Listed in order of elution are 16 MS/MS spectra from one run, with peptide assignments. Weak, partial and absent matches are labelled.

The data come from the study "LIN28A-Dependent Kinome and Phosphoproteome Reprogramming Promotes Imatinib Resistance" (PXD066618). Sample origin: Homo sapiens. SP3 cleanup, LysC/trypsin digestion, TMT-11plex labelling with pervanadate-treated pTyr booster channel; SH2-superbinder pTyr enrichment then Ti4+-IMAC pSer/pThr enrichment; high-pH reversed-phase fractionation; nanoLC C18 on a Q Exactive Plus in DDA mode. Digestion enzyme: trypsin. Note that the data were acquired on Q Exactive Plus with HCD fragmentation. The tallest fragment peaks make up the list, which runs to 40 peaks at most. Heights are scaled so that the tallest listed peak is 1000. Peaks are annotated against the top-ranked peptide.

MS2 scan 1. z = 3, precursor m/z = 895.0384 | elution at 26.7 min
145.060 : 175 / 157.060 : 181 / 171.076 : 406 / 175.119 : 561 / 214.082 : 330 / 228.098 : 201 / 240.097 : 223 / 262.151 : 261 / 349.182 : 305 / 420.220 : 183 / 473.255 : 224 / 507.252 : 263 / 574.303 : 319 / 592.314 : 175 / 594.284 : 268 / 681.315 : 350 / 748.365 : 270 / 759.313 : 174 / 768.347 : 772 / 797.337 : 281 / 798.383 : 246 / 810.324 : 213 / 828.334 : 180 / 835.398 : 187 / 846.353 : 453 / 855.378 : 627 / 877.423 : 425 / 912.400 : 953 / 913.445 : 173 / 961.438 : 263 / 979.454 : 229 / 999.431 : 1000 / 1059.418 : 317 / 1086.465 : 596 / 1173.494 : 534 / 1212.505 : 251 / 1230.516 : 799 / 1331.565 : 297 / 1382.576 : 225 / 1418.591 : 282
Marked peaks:
175.119  y1+ +R
262.151  y2+ +S
349.182  y3+ +S
420.220  y4+ +A
507.252  y5+ +S
594.284  y6+ +S
681.315  y7+ +S
768.347  y8+ +S
855.378  y9+ +S
912.400  y10+ +G
999.431  y11+ +S
1086.465  y12+ +S
1173.494  y13+ +S
1230.516  y14+ +G
1331.565  y15+ +T
1418.591  y16+ +S
592.314  b4+
759.313  b5+ +S(+79.97)
1212.505  y14-H2O+
473.255  b3-H2O+
574.303  b4-H2O+
748.365  b6-H3PO4+
828.334  b6-H2O+
835.398  b7-H3PO4+
979.454  b9-H3PO4+
1059.418  b9-H2O+
145.060  SG internal
Ranking:
- (+229.16)-SSSTS(+79.97)SSGSSTSTGSSSGSSSSSASSR: 35%
- (+229.16)-SSS(+79.97)TSSSGSSTSTGSSSGSSSSSASSR: 25%
- (+229.16)-SS(+79.97)STSSSGSSTSTGSSSGSSSSSASSR: 20%
- (+229.16)-S(+79.97)SSTSSSGSSTSTGSSSGSSSSSASSR: 10%
These differ only in where the modification sits.
Neutral mass: 2682.093 Da

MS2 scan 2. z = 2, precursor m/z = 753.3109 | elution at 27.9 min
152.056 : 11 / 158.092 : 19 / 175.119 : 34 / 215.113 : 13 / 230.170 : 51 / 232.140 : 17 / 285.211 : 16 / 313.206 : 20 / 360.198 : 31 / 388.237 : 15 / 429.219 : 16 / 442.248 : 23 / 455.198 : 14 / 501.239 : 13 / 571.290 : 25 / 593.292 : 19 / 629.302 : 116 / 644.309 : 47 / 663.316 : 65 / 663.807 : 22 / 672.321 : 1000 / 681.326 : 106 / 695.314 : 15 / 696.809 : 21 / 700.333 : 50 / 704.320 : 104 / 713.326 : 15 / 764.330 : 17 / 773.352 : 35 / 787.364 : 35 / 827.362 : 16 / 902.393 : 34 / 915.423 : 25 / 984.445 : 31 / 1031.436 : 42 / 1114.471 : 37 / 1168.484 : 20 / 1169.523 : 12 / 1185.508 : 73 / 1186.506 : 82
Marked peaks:
175.119  y1+ +R
232.140  y2+ +G
360.198  y3+ +Q
764.330  b4+
158.092  y1-NH3+
215.113  y2-NH3+
429.219  y4-H2O+
644.309  y6-H3PO4+
773.352  y7-H3PO4+
902.393  y8-H3PO4+
1031.436  y9-H3PO4+
442.248  b2-CH4SO+
571.290  b3-CH4SO+
700.333  b4-CH4SO+
704.320  p-H3PO4++
230.170  cleaved tag
Ranking:
- (+229.16)-M(+15.99)EEES(+79.97)QSQGR: 60%
- (+229.16)-M(+15.99)EEESQS(+79.97)QGR: 40%
These differ only in where the modification sits.
Neutral mass: 1504.607 Da

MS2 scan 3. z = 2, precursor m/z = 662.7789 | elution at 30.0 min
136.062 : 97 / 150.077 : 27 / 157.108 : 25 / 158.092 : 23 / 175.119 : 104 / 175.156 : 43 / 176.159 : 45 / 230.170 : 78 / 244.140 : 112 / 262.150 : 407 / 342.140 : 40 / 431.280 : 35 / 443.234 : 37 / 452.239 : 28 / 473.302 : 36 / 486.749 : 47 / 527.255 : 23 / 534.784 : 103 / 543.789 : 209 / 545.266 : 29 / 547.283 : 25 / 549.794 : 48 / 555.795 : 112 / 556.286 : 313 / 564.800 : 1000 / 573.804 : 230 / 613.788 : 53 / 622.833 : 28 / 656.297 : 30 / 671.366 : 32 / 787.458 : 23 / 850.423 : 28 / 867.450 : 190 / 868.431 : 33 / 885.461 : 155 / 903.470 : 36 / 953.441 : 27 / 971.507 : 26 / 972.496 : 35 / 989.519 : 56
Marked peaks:
175.119  y1+ +R
157.108  y1-H2O+
158.092  y1-NH3+
244.140  y2-H3PO4+
545.266  y5-H3PO4+
671.366  b4-H3PO4+
885.461  b6-H3PO4+
443.234  b6-H3PO4++
613.788  p-H3PO4++
230.170  cleaved tag
Ranking:
- (+229.16)-S(+79.97)RESVDS(+79.97)R: 60%
- (+229.16)-SRES(+79.97)VDS(+79.97)R: 30%
These differ only in where the modification sits.
Neutral mass: 1323.543 Da

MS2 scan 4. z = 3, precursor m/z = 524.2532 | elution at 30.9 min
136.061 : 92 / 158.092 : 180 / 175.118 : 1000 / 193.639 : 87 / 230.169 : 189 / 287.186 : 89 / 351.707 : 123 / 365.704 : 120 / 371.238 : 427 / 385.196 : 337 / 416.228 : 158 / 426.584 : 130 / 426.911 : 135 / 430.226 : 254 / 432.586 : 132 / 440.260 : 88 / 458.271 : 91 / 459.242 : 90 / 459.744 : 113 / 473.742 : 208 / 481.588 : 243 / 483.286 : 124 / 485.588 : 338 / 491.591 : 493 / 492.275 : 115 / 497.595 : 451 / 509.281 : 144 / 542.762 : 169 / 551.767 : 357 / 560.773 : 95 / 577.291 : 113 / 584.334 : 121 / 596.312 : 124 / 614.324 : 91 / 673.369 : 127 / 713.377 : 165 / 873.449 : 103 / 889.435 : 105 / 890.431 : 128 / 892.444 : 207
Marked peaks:
175.118  y1+ +R
371.238  y3+ +PV
193.639  b1++ +(+229.16)-R
365.704  b4++ +NTE
430.226  b5++ +E
473.742  b6++ +S
158.092  y1-NH3+
440.260  y4-H3PO4+
614.324  y6-H3PO4+
483.286  b2-NH3+
584.334  b3-NH3+
713.377  b4-NH3+
551.767  b8-H3PO4++
491.591  p-H3PO4+++
230.169  cleaved tag
Ranking:
- (+229.16)-RNTEESSS(+79.97)PVR: 80%
- (+229.16)-RNTEESS(+79.97)SPVR: 15%
These differ only in where the modification sits.
Neutral mass: 1569.738 Da

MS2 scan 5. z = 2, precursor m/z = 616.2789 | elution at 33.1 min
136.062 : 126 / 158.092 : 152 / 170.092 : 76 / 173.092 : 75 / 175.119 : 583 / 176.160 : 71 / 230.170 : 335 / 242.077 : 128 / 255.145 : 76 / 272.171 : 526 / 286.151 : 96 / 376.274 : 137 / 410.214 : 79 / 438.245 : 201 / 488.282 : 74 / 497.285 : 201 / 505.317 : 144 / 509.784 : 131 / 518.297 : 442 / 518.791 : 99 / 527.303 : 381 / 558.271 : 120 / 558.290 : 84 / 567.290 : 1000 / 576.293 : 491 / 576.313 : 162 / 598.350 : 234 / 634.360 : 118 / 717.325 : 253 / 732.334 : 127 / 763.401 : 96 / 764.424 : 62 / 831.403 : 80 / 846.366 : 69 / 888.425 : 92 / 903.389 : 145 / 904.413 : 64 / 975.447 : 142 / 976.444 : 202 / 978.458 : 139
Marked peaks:
175.119  y1+ +R
576.313  y6+
158.092  y1-NH3+
286.151  y3-NH3+
558.290  y6-H2O+
558.271  b4-H3PO4+
732.334  b6-H3PO4+
831.403  b7-H3PO4+
888.425  b8-H3PO4+
567.290  p-H3PO4++
230.170  cleaved tag
Ranking:
- (+229.16)-S(+79.97)GSDSSVGAR: 40%
- (+229.16)-SGS(+79.97)DSSVGAR: 30%
- (+229.16)-SGSDSS(+79.97)VGAR: 20%
- (+229.16)-SGSDS(+79.97)SVGAR: 5%
These differ only in where the modification sits.
Neutral mass: 1230.543 Da

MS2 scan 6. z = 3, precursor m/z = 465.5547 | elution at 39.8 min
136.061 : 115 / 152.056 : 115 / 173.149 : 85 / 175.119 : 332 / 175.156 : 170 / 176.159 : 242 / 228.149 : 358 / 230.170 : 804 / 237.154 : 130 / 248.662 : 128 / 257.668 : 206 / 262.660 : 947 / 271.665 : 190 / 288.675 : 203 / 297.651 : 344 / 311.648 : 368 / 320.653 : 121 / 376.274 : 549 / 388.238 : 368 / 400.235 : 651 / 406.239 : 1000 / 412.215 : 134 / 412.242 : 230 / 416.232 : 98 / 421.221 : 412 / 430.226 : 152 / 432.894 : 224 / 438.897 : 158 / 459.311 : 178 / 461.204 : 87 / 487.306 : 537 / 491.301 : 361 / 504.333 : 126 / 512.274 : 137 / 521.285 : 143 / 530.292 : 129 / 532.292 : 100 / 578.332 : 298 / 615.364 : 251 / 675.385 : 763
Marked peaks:
376.274  y1+ +K(+229.16)
491.301  y2+ +D
578.332  y3+ +S
675.385  y4+ +P
237.154  y2-H2O++
228.149  b2-H3PO4++
311.648  b3-H3PO4++
461.204  b6-H3PO4++
432.894  p-H3PO4+++
230.170  cleaved tag
Ranking:
- (+229.16)-S(+79.97)RS(+79.97)PSDK(+229.16): 99%
Modifications: a TMT 6/10/11-plex tag on the N-terminus, phosphorylation on S1, phosphorylation on S3 and a TMT 6/10/11-plex tag on K7; Error: +0.9 ppm; Explained intensity: 33%; Cleavages seen: 4 of 6; Neutral mass: 1393.642 Da

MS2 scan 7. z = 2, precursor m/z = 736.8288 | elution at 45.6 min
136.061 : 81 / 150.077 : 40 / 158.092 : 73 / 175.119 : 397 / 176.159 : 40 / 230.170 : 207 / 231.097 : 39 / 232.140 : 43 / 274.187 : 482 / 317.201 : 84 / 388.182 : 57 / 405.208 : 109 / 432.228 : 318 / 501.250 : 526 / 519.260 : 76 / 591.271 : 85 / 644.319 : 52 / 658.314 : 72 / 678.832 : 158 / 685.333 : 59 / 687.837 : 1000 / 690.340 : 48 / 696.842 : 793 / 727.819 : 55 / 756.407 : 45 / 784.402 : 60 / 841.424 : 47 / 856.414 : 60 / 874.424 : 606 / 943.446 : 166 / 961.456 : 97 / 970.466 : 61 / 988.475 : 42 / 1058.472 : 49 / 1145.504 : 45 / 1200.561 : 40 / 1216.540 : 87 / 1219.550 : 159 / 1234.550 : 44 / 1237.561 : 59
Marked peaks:
175.119  y1+ +R
405.208  y3+ +TE
591.271  y5+ +GE
690.340  y6+ +V
874.424  y8+ +PS
317.201  b1+ +(+229.16)-S
432.228  b2+ +D
158.092  y1-NH3+
388.182  y3-NH3+
856.414  y8-H2O+
943.446  y9-H3PO4+
1058.472  y10-H3PO4+
501.250  b3-H3PO4+
685.333  b5-H3PO4+
784.402  b6-H3PO4+
841.424  b7-H3PO4+
970.466  b8-H3PO4+
1200.561  b10-H3PO4+
687.837  p-H3PO4++
727.819  p-H2O++
231.097  ET internal
230.170  cleaved tag
Ranking:
- (+229.16)-SDS(+79.97)PSVGETER: 95%
Modifications: a TMT 6/10/11-plex tag on the N-terminus and phosphorylation on S3; Error: +2.4 ppm; Explained intensity: 63%; Cleavages seen: 7 of 10; Neutral mass: 1471.643 Da

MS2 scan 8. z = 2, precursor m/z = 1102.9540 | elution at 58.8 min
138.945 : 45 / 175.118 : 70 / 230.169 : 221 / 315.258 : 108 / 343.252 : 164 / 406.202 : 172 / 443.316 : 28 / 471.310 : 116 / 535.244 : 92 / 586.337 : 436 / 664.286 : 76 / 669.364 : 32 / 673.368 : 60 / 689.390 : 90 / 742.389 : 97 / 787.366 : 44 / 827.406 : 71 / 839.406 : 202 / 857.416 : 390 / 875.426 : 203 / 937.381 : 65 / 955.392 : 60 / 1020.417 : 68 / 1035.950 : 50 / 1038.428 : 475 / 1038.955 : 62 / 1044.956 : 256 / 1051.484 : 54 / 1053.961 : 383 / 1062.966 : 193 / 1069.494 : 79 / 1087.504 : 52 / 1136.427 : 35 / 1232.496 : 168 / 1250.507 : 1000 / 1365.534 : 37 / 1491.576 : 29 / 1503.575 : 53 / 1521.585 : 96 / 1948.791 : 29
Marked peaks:
175.118  y1+ +R
406.202  y4+ +GSS
535.244  y5+ +E
664.286  y6+ +E
937.381  y9+ +GSE
1038.428  y10+ +T
1250.507  y12+ +PD
1365.534  y13+ +D
343.252  b1+ +(+229.16)-L
471.310  b2+ +Q
586.337  b3+ +D
673.368  b4+ +S
955.392  b6+ +S(+79.97)D
1020.417  y10-H2O+
1136.427  y11-NH3+
1232.496  y12-H2O+
1521.585  y15-H3PO4+
742.389  b5-H3PO4+
857.416  b6-H3PO4+
1069.494  b8-H3PO4+
315.258  a1+
443.316  a2+
1053.961  p-H3PO4++
230.169  cleaved tag
Ranking:
- (+229.16)-LQDSS(+79.97)DPDTGSEEEGSSR: 98%
Modifications: a TMT 6/10/11-plex tag on the N-terminus and phosphorylation on S5; Error: -1.0 ppm; Explained intensity: 75%; Cleavages seen: 12 of 17; Neutral mass: 2203.893 Da

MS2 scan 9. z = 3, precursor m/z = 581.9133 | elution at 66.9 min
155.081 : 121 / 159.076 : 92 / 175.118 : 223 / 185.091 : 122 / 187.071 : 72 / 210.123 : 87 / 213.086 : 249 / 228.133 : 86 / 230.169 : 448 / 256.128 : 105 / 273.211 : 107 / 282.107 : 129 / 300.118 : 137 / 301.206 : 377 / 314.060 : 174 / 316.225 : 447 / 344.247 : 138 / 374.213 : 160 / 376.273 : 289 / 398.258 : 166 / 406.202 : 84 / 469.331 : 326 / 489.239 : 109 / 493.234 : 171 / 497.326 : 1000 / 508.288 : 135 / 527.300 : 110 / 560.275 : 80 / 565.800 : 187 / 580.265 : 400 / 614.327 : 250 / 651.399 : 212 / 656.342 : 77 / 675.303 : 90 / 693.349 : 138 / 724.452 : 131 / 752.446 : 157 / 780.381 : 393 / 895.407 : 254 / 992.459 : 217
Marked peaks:
175.118  y1+ +R
374.213  y4+ +AAG
489.239  y5+ +D
560.275  y6+ +A
675.303  y7+ +D
527.300  b3-H3PO4+
656.342  b4-H3PO4+
230.169  cleaved tag
Ranking:
- (+229.16)-IS(+79.97)DEEADDADAAGR: 90%
Modifications: a TMT 6/10/11-plex tag on the N-terminus and phosphorylation on S2; Error: -1.1 ppm; Explained intensity: 16%; Cleavages seen: 5 of 13; Neutral mass: 1742.718 Da

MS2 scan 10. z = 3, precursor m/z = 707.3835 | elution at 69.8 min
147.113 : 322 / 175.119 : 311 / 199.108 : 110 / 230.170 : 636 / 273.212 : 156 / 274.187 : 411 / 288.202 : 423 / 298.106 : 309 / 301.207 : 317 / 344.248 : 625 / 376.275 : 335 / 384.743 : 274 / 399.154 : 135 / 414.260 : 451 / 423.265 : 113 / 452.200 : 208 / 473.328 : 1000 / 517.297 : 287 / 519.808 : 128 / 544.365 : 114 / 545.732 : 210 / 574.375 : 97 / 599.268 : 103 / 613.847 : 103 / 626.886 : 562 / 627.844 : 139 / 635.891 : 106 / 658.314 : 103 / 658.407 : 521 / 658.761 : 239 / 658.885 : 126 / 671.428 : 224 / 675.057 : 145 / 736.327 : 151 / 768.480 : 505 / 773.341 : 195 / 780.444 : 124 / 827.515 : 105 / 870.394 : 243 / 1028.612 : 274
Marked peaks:
376.275  y1+ +K(+229.16)
473.328  y2+ +P
574.375  y3+ +T
671.428  y4+ +P
768.480  y5+ +P
384.743  y5++
827.515  b4-H3PO4+
414.260  b4-H3PO4++
519.808  b6-H3PO4++
627.844  b8-H3PO4++
230.170  cleaved tag
Ranking:
- (+229.16)-K(+229.16)GNS(+79.97)PNSEPPTPK(+229.16): 98%
Modifications: a TMT 6/10/11-plex tag on the N-terminus, a TMT 6/10/11-plex tag on K1, phosphorylation on S4 and a TMT 6/10/11-plex tag on K13; Error: +0.2 ppm; Explained intensity: 36%; Cleavages seen: 5 of 12; Neutral mass: 2119.129 Da

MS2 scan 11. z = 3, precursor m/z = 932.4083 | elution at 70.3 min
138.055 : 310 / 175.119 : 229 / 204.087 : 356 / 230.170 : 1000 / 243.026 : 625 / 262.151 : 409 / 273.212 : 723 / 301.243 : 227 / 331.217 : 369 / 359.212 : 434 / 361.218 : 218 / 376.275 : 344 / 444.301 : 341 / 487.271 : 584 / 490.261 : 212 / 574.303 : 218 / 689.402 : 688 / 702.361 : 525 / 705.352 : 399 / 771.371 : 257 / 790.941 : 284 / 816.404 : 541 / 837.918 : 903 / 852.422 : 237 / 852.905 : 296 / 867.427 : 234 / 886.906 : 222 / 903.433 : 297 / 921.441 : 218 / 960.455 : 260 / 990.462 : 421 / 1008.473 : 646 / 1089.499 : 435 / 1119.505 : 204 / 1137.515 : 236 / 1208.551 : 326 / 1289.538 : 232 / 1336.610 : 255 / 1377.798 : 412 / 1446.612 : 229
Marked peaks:
175.119  y1+ +R
262.151  y2+ +S
361.218  y3+ +V
490.261  y4+ +E
705.352  y6+ +SQ
852.422  y7+ +F
487.271  b3+ +(+229.16)-AAD
574.303  b4+ +S
702.361  b5+ +Q
816.404  b6+ +N
903.433  b7+ +S
960.455  b8+ +G
1089.499  b9+ +E
921.441  y8-H3PO4+
1008.473  y9-H3PO4+
1137.515  y10-H3PO4+
1208.551  y11-H3PO4+
1336.610  y13-H3PO4+
273.212  a1+
230.170  cleaved tag
Ranking:
- (+229.16)-AADSQNSGEGNTGAAESS(+79.97)FSQEVSR: 95%
Modifications: a TMT 6/10/11-plex tag on the N-terminus and phosphorylation on S18; Error: +5.3 ppm; Explained intensity: 52%; Cleavages seen: 13 of 24; Neutral mass: 2794.203 Da

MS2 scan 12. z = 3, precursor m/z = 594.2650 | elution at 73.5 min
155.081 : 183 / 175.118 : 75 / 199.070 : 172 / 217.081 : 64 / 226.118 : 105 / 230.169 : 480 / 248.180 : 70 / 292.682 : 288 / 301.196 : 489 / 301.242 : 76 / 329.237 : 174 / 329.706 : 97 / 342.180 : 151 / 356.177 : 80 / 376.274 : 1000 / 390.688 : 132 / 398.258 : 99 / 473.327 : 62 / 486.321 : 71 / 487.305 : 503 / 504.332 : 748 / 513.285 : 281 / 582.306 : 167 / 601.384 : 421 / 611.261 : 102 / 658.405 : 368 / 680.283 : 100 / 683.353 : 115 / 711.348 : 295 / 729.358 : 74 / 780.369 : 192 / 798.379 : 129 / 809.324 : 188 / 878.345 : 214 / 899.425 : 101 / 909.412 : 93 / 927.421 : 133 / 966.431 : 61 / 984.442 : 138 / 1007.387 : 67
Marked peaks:
376.274  y1+ +K(+229.16)
504.332  y2+ +Q
601.384  y3+ +P
301.196  y3++
658.405  y4+ +G
329.706  y4++
329.237  b1+ +(+229.16)-V
611.261  b3+ +S(+79.97)D
486.321  y2-H2O+
487.305  y2-NH3+
292.682  y3-NH3++
398.258  b2-H3PO4+
513.285  b3-H3PO4+
680.283  b4-H3PO4+
809.324  b5-H3PO4+
301.242  a1+
155.081  GP internal
199.070  ES-H2O internal
217.081  ES internal
226.118  PQ internal
230.169  cleaved tag
Ranking:
- (+229.16)-VS(+79.97)DS(+79.97)ESEGPQK(+229.16): 60%
- (+229.16)-VS(+79.97)DSES(+79.97)EGPQK(+229.16): 40%
These differ only in where the modification sits.
Neutral mass: 1779.773 Da

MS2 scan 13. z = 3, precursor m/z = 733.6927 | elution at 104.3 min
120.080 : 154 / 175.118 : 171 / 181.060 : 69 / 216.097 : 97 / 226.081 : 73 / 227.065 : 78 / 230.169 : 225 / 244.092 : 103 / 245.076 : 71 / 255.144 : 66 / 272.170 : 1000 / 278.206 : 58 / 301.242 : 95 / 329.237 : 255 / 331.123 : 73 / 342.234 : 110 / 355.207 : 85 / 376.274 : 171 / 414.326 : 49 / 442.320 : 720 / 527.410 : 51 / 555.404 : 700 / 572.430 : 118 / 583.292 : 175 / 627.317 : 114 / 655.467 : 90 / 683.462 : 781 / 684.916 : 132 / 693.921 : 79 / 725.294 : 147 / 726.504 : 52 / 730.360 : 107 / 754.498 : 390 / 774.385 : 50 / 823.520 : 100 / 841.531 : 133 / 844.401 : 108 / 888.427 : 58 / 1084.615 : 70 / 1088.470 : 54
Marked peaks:
175.118  y1+ +R
272.170  y2+ +P
725.294  y6+
329.237  b1+ +(+229.16)-V
442.320  b2+ +L
555.404  b3+ +L
683.462  b4+ +Q
754.498  b5+ +A
841.531  b6+ +S
1084.615  b8+ +QD
255.144  y2-NH3+
355.207  y3-H3PO4+
627.317  y6-H3PO4+
774.385  y7-H3PO4+
888.427  y8-H3PO4+
823.520  b6-H2O+
301.242  a1+
414.326  a2+
527.410  a3+
655.467  a4+
726.504  a5+
216.097  SQ internal
227.065  DE-H2O internal
244.092  QD internal
245.076  DE internal
331.123  SQD internal
120.080  imm(F)
230.169  cleaved tag
Ranking:
- (+229.16)-VLLQASQDENFGNTT(+79.97)PR: 98%
Modifications: a TMT 6/10/11-plex tag on the N-terminus and phosphorylation on T15; Error: -0.4 ppm; Explained intensity: 83%; Cleavages seen: 10 of 16; Neutral mass: 2198.056 Da

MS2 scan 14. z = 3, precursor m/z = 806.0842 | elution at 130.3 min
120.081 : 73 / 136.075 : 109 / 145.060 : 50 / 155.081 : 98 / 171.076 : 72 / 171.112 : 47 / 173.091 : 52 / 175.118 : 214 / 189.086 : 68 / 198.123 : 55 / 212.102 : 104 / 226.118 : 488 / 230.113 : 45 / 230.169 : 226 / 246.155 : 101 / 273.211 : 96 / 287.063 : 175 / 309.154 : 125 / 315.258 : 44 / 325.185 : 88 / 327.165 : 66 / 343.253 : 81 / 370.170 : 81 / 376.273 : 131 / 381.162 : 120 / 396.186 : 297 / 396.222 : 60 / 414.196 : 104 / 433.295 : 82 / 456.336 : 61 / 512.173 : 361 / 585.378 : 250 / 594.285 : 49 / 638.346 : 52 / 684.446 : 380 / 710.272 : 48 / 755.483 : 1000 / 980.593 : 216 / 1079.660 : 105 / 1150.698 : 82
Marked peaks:
287.063  y2+ +T(+79.97)S
512.173  y5+ +PGA
710.272  y7+ +PT
343.253  b1+ +(+229.16)-I
456.336  b2+ +I
585.378  b3+ +E
684.446  b4+ +V
755.483  b5+ +A
980.593  b7+ +PQ
1079.660  b8+ +V
1150.698  b9+ +A
189.086  y2-H3PO4+
414.196  y5-H3PO4+
315.258  a1+
155.081  PG internal
171.112  VA internal
173.091  AT internal
198.123  PQ-CO internal
212.102  NP internal
226.118  PQ internal
230.113  TQ internal
325.185  PQV internal
327.165  TPGA internal
396.222  VAPQ internal
230.169  cleaved tag
Ranking:
- (+229.16)-IIEVAPQVATQNVNPTPGAT(+79.97)S: 85%
- (+229.16)-IIEVAPQVATQNVNPTPGATS(+79.97): 15%
These differ only in where the modification sits.
Modifications: a TMT 6/10/11-plex tag on the N-terminus and phosphorylation on T20; Error: +2.4 ppm; Explained intensity: 72%; Cleavages seen: 11 of 20; Neutral mass: 2415.231 Da

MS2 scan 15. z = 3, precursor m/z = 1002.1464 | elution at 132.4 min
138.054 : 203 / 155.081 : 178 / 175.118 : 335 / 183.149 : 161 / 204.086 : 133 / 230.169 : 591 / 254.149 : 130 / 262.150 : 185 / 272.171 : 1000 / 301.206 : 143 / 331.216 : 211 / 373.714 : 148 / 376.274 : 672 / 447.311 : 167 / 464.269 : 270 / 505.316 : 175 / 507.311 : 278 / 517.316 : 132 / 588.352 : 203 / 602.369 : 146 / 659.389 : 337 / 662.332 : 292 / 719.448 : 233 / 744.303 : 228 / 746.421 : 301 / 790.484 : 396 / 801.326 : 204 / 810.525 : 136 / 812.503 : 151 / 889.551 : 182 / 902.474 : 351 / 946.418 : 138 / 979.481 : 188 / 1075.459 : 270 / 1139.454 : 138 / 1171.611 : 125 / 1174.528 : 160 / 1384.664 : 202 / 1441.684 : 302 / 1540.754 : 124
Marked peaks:
175.118  y1+ +R
262.150  y2+ +S
1139.454  y10+
517.316  b3+ +(+229.16)-SSL
588.352  b4+ +A
659.389  b5+ +A
746.421  b6+ +S
946.418  y9-CH4SO+
1075.459  y10-CH4SO+
1174.528  y11-CH4SO+
1384.664  y13-CH4SO+
1441.684  y14-CH4SO+
1540.754  y15-CH4SO+
902.474  b8-H3PO4+
230.169  cleaved tag
Ranking:
- (+229.16)-SSLAASS(+79.97)SLSSIVGPLVEM(+15.99)NTGEAESR: 45%
- (+229.16)-SSLAASSS(+79.97)LSSIVGPLVEM(+15.99)NTGEAESR: 25%
- (+229.16)-SSLAASSSLS(+79.97)SIVGPLVEM(+15.99)NTGEAESR: 10%
- (+229.16)-SSLAASSSLSS(+79.97)IVGPLVEM(+15.99)NTGEAESR: 5%
These differ only in where the modification sits.
Neutral mass: 3003.417 Da

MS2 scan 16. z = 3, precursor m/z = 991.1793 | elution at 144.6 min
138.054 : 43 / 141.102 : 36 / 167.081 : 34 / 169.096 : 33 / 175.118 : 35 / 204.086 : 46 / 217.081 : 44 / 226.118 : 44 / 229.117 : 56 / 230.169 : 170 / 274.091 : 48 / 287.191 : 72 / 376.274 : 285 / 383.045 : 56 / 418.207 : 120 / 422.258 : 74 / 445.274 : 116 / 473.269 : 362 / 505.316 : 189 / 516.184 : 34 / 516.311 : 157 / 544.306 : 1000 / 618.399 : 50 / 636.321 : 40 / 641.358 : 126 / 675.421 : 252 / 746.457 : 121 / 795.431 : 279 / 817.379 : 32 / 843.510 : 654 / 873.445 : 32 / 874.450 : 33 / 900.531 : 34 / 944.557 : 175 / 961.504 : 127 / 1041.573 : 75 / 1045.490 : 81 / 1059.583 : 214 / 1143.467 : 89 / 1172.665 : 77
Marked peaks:
376.274  y1+ +K(+229.16)
505.316  y2+ +E
618.399  y3+ +L
675.421  y4+ +G
746.457  y5+ +A
843.510  y6+ +P
422.258  y6++
944.557  y7+ +T
1059.583  y8+ +D
1172.665  y9+ +L
287.191  b1+ +(+229.16)-G
473.269  b2+ +W
544.306  b3+ +A
641.358  b4+ +P
795.431  b6+ +PG
1041.573  y8-H2O+
961.504  b8-H3PO4+
445.274  a2+
516.311  a3+
141.102  AP-CO internal
169.096  AP internal
217.081  DT internal
226.118  PAG internal
229.117  LD internal
516.184  PPGPS(+79.97) internal
230.169  cleaved tag
Ranking:
- (+229.16)-GWAPPGPS(+79.97)PSSGALDLLDTPAGLEK(+229.16): 85%
- (+229.16)-GWAPPGPSPSS(+79.97)GALDLLDTPAGLEK(+229.16): 5%
- (+229.16)-GWAPPGPSPS(+79.97)SGALDLLDTPAGLEK(+229.16): 5%
These differ only in where the modification sits.
Modifications: a TMT 6/10/11-plex tag on the N-terminus, phosphorylation on S8 and a TMT 6/10/11-plex tag on K25; Error: +0.5 ppm; Explained intensity: 87%; Cleavages seen: 14 of 24; Neutral mass: 2970.516 Da